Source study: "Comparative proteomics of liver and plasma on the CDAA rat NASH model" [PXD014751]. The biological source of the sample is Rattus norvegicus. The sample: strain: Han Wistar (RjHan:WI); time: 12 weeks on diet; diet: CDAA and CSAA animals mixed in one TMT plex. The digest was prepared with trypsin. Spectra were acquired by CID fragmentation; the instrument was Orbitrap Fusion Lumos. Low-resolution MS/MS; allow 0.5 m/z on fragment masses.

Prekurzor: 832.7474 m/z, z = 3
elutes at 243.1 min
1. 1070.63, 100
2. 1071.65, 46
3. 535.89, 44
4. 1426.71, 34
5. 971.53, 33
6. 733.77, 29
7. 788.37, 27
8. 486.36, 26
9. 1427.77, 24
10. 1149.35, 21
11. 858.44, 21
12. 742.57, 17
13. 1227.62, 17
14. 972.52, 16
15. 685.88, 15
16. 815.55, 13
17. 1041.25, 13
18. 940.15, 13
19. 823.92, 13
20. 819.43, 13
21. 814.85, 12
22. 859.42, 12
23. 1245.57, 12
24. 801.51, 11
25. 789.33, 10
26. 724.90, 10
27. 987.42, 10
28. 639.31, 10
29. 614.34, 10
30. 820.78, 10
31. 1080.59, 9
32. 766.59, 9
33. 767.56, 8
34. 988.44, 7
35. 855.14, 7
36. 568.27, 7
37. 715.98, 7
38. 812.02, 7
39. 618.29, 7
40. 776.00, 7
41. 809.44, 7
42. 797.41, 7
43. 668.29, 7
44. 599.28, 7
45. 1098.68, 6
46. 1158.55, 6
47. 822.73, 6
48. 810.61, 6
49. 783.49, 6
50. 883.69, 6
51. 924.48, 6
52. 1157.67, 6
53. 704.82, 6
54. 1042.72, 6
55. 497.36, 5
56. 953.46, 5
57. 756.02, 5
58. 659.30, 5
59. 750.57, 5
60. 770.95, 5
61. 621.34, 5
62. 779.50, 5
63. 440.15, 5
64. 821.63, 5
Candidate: (tmt)-EVVDEGLVPGDGLGAAGLDSSFY (0.90)
Error: -2.7 ppm
Protein: General transcription factor 3C polypeptide 1 (Gtf3c1, Q63505)
Precursor neutral mass: 2495.220 Da
Peptide ends: one end was not made by the enzyme
Stretches of unproven order: E1-E5, P9-D11, G12-L13, G14-A15, D19-S20, S21-Y23
Annotation: 535.89 = b8^2, 618.29 = y5, 783.49 = b5-H2O, 788.37 = y7, 789.33 = y7+i, 801.51 = b5, 819.43 = b15^2, 855.14 = b16^2, 858.44 = b6, 859.42 = y8, 883.69 = b17^2, 940.15 = b18^2, 953.46 = b7-H2O, 971.53 = b7, 972.52 = b7+i, 987.42 = y10, 988.44 = y10+i, 1041.25 = b20^2, 1070.63 = b8, 1071.65 = b8+i, 1149.35 = b22-H2O^2, 1157.67 = y12, 1426.71 = y15, 1427.77 = y15+i